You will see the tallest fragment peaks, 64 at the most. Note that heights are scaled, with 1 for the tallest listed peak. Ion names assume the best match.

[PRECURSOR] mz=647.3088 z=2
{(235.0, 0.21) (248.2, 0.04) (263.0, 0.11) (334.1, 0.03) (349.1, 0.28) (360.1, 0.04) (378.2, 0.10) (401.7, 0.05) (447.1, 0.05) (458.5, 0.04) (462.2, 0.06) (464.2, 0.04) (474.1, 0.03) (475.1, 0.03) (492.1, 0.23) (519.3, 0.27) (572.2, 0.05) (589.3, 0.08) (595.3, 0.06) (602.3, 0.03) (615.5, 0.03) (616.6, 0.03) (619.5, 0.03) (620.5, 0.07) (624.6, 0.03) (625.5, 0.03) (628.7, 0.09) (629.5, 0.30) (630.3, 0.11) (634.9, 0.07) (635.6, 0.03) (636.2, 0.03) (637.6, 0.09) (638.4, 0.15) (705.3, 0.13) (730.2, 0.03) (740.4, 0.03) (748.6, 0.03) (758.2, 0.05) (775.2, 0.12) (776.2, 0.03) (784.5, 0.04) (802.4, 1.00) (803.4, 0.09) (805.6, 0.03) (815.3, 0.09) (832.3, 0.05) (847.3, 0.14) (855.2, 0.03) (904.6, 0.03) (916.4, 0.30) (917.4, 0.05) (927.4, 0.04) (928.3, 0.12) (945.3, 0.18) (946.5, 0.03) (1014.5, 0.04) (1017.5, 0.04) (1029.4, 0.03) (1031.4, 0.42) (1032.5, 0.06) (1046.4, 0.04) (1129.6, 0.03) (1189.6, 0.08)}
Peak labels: 248.2 -> y(2); 349.1 -> y(3); 462.2 -> y(4); 519.3 -> y(5); 705.3 -> y(6); 802.4 -> y(7); 401.7 -> y(7)²⁺; 916.4 -> y(8); 1031.4 -> y(9); 263.0 -> b(2); 378.2 -> b(3); 492.1 -> b(4); 775.2 -> b(6); 832.3 -> b(7); 945.3 -> b(8); 1046.4 -> b(9); 1014.5 -> y(9)-NH3; 360.1 -> b(3)-H2O; 474.1 -> b(4)-H2O; 572.2 -> b(5)-NH3; 758.2 -> b(6)-NH3; 815.3 -> b(7)-NH3; 927.4 -> b(8)-H2O; 928.3 -> b(8)-NH3; 1029.4 -> b(9)-NH3; 1129.6 -> b(10)-H2O; 235.0 -> a(2); 464.2 -> a(4); 638.4 -> parent-H2O²⁺; 776.2 -> b(6) M+1; 803.4 -> y(7) M+1; 946.5 -> b(8) M+1; 1032.5 -> y(9) M+1
Rank 1: DFDNPWGLTTK - almost certain, 99%
PTMs: none
Error: -0.5 ppm
Matched intensity: 72%
Backbone bonds with an ion: 8 of 10

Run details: Digestion enzyme: trypsin. How were the spectra acquired? On LTQ Orbitrap Velos, using CID. Fragment masses are of low resolution, good to about 0.5 m/z.